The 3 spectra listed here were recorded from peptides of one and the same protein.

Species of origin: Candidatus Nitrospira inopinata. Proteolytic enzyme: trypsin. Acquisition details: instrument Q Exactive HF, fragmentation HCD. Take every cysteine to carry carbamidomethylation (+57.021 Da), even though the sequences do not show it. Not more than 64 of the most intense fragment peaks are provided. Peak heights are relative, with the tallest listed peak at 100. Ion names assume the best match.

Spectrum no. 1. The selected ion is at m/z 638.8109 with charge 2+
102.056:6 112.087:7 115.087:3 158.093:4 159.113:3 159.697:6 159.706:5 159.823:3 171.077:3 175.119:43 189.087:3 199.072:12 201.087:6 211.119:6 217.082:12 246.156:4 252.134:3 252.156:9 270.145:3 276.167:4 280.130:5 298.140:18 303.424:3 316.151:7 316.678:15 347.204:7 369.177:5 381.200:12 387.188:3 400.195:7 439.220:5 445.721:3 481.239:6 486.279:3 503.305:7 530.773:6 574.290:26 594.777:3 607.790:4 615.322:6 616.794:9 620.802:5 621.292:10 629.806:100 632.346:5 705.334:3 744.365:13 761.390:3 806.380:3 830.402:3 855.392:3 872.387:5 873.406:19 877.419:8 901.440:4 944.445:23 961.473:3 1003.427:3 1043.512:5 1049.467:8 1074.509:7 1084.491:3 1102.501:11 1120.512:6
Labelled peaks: y1 +R = 175.119 | y2 +T = 276.167 | y3 +A = 347.204 | y4 +R = 503.305 | y5 +E = 632.346 | y5++ = 316.678 | y6 +E = 761.390 | y6++ = 381.200 | y7++ +E = 445.721 | y8 +A = 961.473 | y8++ = 481.239 | y9++ +V = 530.773 | y10++ +S = 574.290 | b2 +ES = 217.082 | b3 +V = 316.151 | b4 +A = 387.188 | b10 = 1102.501 | y1-NH3 = 158.093 | y4-NH3 = 486.279 | y5-NH3 = 615.322 | y6-NH3 = 744.365 | y7-NH3 = 873.406 | y8-NH3 = 944.445 | y9-NH3 = 1043.512 | b2-H2O = 199.072 | b3-H2O = 298.140 | b4-H2O = 369.177 | b10-H2O = 1084.491 | a1 = 102.056 | a2 = 189.087 | a10 = 1074.509 | prec-H2O++ = 629.806 | int AE = 201.087 | imm R-NH3 = 112.087
Likeliest peptide: ESVAEEERATR 99%

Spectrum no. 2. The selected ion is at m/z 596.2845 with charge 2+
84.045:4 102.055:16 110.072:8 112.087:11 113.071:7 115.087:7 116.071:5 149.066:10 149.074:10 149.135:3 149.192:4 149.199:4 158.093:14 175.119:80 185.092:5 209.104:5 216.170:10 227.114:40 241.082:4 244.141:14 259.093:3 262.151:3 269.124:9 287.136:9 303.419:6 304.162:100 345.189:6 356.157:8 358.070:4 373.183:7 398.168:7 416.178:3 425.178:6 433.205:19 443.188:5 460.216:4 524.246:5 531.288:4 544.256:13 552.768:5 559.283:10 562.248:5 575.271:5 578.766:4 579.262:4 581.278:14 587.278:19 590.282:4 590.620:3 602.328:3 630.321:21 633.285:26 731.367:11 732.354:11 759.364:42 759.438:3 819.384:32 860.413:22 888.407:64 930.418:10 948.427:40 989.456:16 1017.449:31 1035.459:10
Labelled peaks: y1 +R = 175.119 | y2 +E = 304.162 | y3 +E = 433.205 | y4 +E = 562.248 | y5 +A = 633.285 | y6 +V = 732.354 | y7 +S = 819.384 | y8 +E = 948.427 | y9++ +R = 552.768 | b2 +SR = 244.141 | b3 +E = 373.183 | b4 +S = 460.216 | b5 +V = 559.283 | b6 +A = 630.321 | b7 +E = 759.364 | b8 +E = 888.407 | b9 +E = 1017.449 | y1-NH3 = 158.093 | y2-NH3 = 287.136 | y3-NH3 = 416.178 | y8-H2O = 930.418 | y9-NH3++ = 544.256 | b2-NH3 = 227.114 | b3-NH3 = 356.157 | b4-NH3 = 443.188 | a3 = 345.189 | a5 = 531.288 | a6 = 602.328 | a7 = 731.367 | a8 = 860.413 | a9 = 989.456 | prec-H2O++ = 587.278 | int EE-H2O = 241.082 | int EE = 259.093 | imm E-H2O = 84.045 | imm E = 102.055 | imm R-NH3 = 112.087
Likeliest peptide: SRESVAEEER 99%

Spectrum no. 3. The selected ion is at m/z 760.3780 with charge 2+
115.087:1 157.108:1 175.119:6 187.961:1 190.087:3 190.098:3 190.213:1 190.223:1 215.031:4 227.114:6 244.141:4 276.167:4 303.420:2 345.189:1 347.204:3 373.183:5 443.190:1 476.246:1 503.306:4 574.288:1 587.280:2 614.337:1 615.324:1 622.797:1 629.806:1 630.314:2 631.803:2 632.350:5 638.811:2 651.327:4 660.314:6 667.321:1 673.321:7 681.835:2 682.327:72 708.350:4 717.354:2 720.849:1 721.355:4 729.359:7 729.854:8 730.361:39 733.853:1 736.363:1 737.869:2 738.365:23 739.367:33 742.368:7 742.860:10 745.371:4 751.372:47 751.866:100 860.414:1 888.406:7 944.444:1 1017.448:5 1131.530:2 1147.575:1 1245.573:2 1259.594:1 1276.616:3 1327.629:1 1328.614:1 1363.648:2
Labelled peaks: y1 +R = 175.119 | y2 +T = 276.167 | y3 +A = 347.204 | y4 +R = 503.306 | y5 +E = 632.350 | y10 = 1147.575 | y10++ = 574.288 | y11 +E = 1276.616 | y11++ = 638.811 | b2 +SR = 244.141 | b3 +E = 373.183 | b8 = 888.406 | b9 +E = 1017.448 | b10++ +R = 587.280 | b11++ +A = 622.797 | b12++ +T = 673.321 | y1-H2O = 157.108 | y5-H2O = 614.337 | y5-NH3 = 615.324 | y8-NH3 = 944.444 | y11-NH3 = 1259.594 | y11-H2O++ = 629.806 | y12-NH3++ = 708.350 | b2-NH3 = 227.114 | b4-NH3 = 443.190 | b12-H2O = 1327.629 | b12-NH3 = 1328.614 | a3 = 345.189 | a8 = 860.414 | prec-H2O++ = 751.372 | prec-NH3++ = 751.866
Likeliest peptide: SRESVAEEERATR 99%

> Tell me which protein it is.
Dihydrolipoamide acetyltransferase component of pyruvate dehydrogenase complex (NITINOP_0947, A0A0S4KWC8).

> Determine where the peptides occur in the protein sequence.
SRESVAEEER (95-104), SRESVAEEERATR (95-107), ESVAEEERATR (97-107).

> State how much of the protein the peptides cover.
13 out of 401 residues (3%).